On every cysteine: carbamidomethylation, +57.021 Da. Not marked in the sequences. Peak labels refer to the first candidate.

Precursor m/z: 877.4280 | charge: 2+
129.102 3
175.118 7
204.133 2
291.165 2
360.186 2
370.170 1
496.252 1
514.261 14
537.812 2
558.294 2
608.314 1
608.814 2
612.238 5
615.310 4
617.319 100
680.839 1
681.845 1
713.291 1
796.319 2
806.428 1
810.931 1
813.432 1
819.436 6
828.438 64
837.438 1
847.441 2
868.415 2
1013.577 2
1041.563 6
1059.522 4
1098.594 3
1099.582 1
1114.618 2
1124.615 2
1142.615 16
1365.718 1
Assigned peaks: -
Candidates: not identified
Observed mass: 1752.841 Da

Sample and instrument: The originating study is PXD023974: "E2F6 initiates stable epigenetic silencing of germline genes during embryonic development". Sample: Mus musculus. Sample conditions: strain: E14TG2a embryonic stem cells; material: nuclear extract; genotype: control (no tagged E2F6); treatment: anti-HA immunoprecipitation. MS/MS acquired on Q Exactive Plus.